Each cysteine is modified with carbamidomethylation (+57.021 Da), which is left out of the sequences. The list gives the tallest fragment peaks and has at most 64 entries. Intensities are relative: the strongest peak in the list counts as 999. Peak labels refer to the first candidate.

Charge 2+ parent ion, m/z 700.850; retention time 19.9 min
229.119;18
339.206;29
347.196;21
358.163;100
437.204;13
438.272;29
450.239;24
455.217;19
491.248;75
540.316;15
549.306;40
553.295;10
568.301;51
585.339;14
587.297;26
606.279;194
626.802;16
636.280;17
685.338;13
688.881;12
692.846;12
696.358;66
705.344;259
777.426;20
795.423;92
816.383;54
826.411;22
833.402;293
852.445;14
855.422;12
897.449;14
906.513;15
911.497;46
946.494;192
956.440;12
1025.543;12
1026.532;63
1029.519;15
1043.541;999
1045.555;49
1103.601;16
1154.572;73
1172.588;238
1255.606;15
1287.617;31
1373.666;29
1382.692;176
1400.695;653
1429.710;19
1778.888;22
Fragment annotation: 229.119 b(2) | 339.206 int PLQ | 347.196 y(3) | 358.163 b(3) | 437.204 b(4)-H2O | 438.272 int PLQV | 455.217 b(4) | 491.248 y(5) | 568.301 b(5) | 606.279 y(6) | 696.358 b(6) | 705.344 y(7) | 777.426 b(7)-H2O | 795.423 b(7) | 816.383 y(8)-NH3 | 833.402 y(8) | 946.494 y(9) | 1025.543 y(10)-H2O | 1026.532 y(10)-NH3 | 1043.541 y(10) | 1154.572 y(11)-H2O | 1172.588 y(11) | 1287.617 y(12) | 1400.695 precursor
Best candidate: LDEPLQVDGSEAK (confidence 0.99)
Mods: none | Matched intensity: 84% | Cleavages seen: 9 of 12 | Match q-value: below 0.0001 | Precursor neutral mass: 1399.685 Da

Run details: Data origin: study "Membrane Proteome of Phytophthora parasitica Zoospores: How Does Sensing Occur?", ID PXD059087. organism=Phytophthora nicotianae. Experimental condition: material: zoospore flagella membrane fraction; time: zoospore stage; medium: V8 liquid medium, then 2% water agar for 7 days, zoospores released in water; extract: membrane-enriched (Mem-PER), SDS-PAGE gel band in-gel tryptic digest. Proteolysis: trypsin. Which instrument? timsTOF Pro.